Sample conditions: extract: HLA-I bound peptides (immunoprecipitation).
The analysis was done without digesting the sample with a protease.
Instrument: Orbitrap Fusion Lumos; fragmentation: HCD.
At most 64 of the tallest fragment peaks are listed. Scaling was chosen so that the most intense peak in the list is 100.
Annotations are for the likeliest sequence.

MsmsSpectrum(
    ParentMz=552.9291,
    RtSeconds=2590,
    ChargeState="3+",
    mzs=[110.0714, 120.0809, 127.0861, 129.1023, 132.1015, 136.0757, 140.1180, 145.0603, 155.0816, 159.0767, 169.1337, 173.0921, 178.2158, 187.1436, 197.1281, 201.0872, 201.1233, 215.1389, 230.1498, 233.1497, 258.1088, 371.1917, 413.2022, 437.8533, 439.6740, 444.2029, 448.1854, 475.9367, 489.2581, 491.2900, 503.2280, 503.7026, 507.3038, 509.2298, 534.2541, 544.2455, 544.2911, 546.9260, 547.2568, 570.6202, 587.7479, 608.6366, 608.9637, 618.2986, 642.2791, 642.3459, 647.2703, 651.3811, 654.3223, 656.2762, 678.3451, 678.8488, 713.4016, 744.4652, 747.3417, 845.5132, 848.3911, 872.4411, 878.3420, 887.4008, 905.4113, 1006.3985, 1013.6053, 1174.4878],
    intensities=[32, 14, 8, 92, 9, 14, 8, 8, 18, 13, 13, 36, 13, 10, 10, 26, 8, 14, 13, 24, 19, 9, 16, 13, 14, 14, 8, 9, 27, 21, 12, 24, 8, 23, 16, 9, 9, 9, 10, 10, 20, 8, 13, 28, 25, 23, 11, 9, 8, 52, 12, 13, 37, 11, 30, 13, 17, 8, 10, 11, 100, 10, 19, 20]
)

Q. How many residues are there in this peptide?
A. The peptide is 15 residues long.

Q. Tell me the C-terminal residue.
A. L/I (leucine or isoleucine).

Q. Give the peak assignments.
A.
| m/z | ion |
|---|---|
| 110.0714 | imm. H |
| 132.1015 | y1 |
| 145.0603 | b2 |
| 215.1389 | y2-18 |
| 233.1497 | y2 |
| 439.6740 | b8^2 |
| 503.7026 | b9^2 |
| 546.9260 | p-18^3 |
| 547.2568 | p-17^3 |
| 587.7479 | b11^2 |
| 647.2703 | b12-18^2 |
| 651.3811 | y6 |
| 656.2762 | b12^2 |
| 878.3420 | b8 |
| 1006.3985 | b9 |
| 1174.4878 | b11 |

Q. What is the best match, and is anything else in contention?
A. SGTNHEHDQPAHLTL (confidence 0.99)
Likely co-fragmented peptide: AEGTEEGARW, 2+, precursor 553.25. Ions: b2 201.0872, b3 258.1088, y4 489.2581, y5 618.2986, y6 747.3417, y7 848.3911, y8 905.4113